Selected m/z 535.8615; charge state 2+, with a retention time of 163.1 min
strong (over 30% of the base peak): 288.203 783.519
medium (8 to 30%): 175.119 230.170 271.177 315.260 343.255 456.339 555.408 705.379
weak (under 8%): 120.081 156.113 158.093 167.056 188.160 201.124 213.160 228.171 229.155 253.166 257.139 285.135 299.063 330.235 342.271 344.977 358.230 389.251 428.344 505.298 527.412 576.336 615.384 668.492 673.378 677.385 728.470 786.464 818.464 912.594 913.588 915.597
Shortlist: {"[+229.1629]-ILVLDLR": "85%", "[+229.1629]-IIVLDLR": "15%"}
PTMs: a TMT 6/10/11-plex tag on the N-terminus
Chemical formula: C47[13C]4H92N11[15N]O12
Theoretical neutral mass: 1069.7062 Da
Error: +2.1 ppm
Bonds covered: 6 of 6
Precursor neutral mass: 1069.708 Da
Order taken from the database: none
Peak labels, assuming the first: 175.119: y1, 288.203: y2, 615.384: y5, 728.470: y6, 343.255: b1, 456.339: b2, 555.408: b3, 668.492: b4, 783.519: b5, 158.093: y1-17, 271.177: y2-17, 315.260: a1, 428.344: a2, 527.412: a3, 213.160: internal LV, 230.170: intact tag

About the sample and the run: The sample was sourced from Homo sapiens. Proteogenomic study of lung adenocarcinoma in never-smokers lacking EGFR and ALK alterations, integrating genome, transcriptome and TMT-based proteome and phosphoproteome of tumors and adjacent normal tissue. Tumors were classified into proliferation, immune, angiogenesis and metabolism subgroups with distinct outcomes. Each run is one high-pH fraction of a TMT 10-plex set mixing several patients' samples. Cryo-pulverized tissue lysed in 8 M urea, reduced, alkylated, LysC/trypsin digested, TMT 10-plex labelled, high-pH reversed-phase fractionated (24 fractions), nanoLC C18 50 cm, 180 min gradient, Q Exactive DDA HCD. Recorded for this sample: material: lung tissue; clinical group: never-smoker lung adenocarcinoma without EGFR or ALK alteration; extract: tryptic peptides, high-pH reversed-phase fraction, global proteome; fraction: 24. Cleaved with trypsin. Mass spectrometer Q Exactive, fragmentation HCD.